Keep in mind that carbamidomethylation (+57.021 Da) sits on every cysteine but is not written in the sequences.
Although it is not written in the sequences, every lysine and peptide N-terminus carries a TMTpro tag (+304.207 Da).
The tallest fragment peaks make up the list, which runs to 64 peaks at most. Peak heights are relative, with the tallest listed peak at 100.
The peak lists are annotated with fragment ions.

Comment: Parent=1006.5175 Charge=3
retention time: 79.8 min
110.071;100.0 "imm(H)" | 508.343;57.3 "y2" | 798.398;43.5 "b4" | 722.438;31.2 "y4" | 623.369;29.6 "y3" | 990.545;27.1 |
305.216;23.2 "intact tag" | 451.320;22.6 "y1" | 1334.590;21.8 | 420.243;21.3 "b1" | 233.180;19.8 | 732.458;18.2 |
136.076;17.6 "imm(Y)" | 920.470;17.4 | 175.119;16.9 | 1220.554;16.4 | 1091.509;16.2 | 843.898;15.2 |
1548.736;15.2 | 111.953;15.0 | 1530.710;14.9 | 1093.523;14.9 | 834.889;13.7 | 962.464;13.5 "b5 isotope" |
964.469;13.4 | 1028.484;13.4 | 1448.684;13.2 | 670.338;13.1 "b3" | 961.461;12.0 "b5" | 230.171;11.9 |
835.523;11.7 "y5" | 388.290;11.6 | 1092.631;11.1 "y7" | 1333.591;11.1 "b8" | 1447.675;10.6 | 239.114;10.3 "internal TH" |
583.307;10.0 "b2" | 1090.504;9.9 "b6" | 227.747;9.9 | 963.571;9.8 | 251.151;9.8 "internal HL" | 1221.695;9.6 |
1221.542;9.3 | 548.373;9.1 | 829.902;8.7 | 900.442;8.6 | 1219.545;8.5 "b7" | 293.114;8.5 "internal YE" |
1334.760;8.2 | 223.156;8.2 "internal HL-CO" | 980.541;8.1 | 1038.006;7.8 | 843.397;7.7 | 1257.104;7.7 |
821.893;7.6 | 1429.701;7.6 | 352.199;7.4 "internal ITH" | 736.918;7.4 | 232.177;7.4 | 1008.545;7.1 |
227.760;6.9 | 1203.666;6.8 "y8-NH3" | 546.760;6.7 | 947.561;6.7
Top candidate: DYSQYEENITHLQEQIVDGK, probability 99%
Mods: only the fixed ones
Molecular formula: C120[13C]14H207N29[15N]4O45
Calculated mass: 3016.5275 Da
Precursor error: +1.1 ppm
Matched intensity: 51%
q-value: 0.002
Protein match: Keratin, type I cytoskeletal 23 (KRT23, Q9C075)
Protein positions: 118-137
Measured neutral mass: 3016.531 Da

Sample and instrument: In terms of species, the sample is from Homo sapiens. Conditions of this sample: material: cells. Digestion protease: trypsin. Fragmentation type: HCD.